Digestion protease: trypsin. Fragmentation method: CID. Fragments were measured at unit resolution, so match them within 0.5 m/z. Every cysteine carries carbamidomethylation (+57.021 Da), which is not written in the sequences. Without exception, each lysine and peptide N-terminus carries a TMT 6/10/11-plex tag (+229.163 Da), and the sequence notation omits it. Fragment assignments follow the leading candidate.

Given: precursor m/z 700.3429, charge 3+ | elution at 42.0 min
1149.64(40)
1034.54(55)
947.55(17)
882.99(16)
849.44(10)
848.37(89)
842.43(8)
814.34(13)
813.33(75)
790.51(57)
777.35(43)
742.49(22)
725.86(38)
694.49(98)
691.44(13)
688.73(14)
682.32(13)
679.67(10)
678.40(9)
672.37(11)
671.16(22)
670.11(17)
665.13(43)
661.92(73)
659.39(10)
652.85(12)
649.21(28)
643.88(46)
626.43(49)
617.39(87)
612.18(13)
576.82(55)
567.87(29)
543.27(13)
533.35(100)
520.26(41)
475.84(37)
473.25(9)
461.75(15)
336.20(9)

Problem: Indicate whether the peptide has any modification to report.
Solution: No modification to report.

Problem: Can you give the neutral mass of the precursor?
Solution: Multiplying (m/z − 1.00728) by 3 gives a neutral mass of 2098.007 Da.

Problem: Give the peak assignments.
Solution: b4^2+ at 336.20, b7^2+ at 475.84, y4 at 520.26, b8^2+ at 533.35, b3 at 543.27, b9-H2O^2+ at 567.87, b9^2+ at 576.82, b10-H2O^2+ at 617.39, b10^2+ at 626.43, y11^2+ at 643.88, y5 at 649.21, b11-H2O^2+ at 652.85, b11^2+ at 661.92, y12^2+ at 679.67, parent-H2O^3+ at 694.49, b12^2+ at 725.86, b5 at 742.49, y6 at 777.35, b13^2+ at 790.51, b6 at 813.33, b6 13C at 814.34, y7 at 848.37, y7 13C at 849.44, b15^2+ at 882.99, y8 at 947.55, y9 at 1034.54, y10 at 1149.64

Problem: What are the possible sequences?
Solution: EAIQAAHDSVAQEGQCR
P(correct): 0.99

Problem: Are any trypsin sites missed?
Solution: It has none.

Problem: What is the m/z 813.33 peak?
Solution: m/z 813.33 represents b6, namely the first 6 residues (EAIQAA), charge 1+.

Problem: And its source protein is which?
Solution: Ubiquitin carboxyl-terminal hydrolase isozyme L1 (Uchl1, Q9R0P9), residues 137 to 153.

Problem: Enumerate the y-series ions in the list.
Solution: y4, y5, y6, y7, y8, y9, y10, y11 and y12.